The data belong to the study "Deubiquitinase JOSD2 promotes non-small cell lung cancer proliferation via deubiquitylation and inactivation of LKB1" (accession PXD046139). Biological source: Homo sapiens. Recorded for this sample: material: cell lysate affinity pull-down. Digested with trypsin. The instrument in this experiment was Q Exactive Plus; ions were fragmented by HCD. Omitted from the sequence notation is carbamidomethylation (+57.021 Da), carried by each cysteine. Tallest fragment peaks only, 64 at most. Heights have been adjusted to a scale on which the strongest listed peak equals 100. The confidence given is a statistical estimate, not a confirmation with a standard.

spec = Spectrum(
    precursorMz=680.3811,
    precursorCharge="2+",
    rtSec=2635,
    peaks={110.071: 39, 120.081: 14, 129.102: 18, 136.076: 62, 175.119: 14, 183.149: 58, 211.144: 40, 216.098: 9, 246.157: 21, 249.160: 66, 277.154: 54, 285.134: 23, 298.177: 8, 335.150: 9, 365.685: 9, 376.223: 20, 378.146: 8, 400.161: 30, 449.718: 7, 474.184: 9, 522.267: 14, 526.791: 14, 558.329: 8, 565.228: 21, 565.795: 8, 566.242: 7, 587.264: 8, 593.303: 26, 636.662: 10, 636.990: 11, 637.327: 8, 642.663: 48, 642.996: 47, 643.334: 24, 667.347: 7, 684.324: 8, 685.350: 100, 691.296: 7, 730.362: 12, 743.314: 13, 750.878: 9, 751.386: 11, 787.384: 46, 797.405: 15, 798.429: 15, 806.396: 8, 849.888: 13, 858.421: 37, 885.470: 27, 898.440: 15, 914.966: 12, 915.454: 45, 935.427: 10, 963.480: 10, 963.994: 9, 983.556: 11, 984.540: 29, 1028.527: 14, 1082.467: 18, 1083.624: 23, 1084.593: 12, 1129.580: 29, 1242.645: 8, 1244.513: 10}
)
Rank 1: YIVVSLPPTGEGK
How sure: 0.90
Monoisotopic mass: 1358.7446 Da; Error: +2.3 ppm; Explained intensity: 32%; Cleavages seen: 5 of 12; Species: Homo sapiens; Precursor neutral mass: 1358.748 Da; Residues the ladder does not order: Y1-I2, P7-K13
Explained peaks: y1-H2O = 129.102 | imm(Y) = 136.076 | a2 = 249.160 | b2 = 277.154 | SLP internal = 298.177 | b3 = 376.223 | y7-H2O = 667.347 | y7 = 685.350 | y8 = 798.429 | y9 = 885.470 | y10 = 984.540 | y11 = 1083.624